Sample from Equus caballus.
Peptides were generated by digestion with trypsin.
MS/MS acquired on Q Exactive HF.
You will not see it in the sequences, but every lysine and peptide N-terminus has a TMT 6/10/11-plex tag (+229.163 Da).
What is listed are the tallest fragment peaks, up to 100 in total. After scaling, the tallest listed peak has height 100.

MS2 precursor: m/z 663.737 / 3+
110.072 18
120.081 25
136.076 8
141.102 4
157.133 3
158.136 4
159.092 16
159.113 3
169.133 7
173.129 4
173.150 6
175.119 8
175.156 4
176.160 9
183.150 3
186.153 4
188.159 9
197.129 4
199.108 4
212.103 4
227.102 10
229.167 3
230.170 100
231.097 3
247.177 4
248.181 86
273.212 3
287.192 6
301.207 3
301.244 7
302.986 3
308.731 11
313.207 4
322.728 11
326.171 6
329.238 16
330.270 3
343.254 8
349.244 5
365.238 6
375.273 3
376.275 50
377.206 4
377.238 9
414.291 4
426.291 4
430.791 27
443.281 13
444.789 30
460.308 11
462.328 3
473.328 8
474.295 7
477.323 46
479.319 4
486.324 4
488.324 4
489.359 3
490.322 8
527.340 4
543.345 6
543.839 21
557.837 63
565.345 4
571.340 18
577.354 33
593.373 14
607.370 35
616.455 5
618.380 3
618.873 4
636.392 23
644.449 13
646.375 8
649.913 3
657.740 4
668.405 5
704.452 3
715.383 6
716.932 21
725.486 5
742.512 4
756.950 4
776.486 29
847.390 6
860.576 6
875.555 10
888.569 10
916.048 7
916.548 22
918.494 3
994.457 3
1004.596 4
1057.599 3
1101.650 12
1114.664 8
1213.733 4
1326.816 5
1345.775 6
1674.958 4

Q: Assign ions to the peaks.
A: 376.28 = y1 | 477.32 = y2 | 776.49 = y4 | 875.56 = y5 | 1004.60 = y6 | 1101.65 = y7 | 1345.78 = y9 | 287.19 = b1 | 644.45 = b2 | 322.73 = b2²⁺ | 888.57 = b4 | 444.79 = b4²⁺ | 1114.66 = b6 | 557.84 = b6²⁺ | 1213.73 = b7 | 607.37 = b7²⁺ | 1326.82 = b8 | 756.95 = b9²⁺ | 646.38 = y3-NH3 | 616.46 = a2 | 860.58 = a4 | 657.74 = precursor-H2O³⁺ | 326.17 = internal-PEV | 120.08 = imm. F | 159.09 = imm. W | 230.17 = tag ion

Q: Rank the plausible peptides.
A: GKPFPEVLWTK [confident]

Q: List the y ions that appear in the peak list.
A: y1, y2, y4, y5, y6, y7 and y9.

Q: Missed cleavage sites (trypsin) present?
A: Zero missed sites.

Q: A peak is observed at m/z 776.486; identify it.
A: m/z 776.486: y4, the last 4 residues (LWTK), charge 1+.

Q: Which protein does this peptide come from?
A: Titin (TTN, A0A5F5PKC5), residues 19117 to 19127.